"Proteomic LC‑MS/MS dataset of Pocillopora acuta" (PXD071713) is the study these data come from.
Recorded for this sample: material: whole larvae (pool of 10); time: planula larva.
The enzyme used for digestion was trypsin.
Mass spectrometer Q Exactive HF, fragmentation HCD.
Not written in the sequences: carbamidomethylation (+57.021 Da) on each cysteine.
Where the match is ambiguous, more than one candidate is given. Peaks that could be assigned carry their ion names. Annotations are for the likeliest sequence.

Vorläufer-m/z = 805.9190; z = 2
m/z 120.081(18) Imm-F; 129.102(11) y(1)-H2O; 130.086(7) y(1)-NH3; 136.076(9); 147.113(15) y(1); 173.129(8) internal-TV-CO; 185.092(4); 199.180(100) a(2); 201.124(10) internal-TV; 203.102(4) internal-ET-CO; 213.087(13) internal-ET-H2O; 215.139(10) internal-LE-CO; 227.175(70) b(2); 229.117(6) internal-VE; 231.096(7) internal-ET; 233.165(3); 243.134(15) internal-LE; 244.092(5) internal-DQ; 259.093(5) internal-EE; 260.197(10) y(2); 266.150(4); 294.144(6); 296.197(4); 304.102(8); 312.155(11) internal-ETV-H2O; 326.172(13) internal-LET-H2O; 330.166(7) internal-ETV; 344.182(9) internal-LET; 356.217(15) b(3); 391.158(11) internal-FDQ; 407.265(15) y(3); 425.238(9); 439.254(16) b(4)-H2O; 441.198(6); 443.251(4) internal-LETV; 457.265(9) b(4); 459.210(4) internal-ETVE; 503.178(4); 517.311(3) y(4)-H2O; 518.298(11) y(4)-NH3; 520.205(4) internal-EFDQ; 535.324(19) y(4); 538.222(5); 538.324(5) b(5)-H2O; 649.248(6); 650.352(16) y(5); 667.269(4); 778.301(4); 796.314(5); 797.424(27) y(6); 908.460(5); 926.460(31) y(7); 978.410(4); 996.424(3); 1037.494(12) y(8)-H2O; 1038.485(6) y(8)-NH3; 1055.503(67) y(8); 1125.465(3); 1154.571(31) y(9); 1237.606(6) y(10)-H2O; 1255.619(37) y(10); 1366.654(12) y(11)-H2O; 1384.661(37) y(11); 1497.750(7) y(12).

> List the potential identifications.
ILETVEEFDQFLK
Conf.: 0.99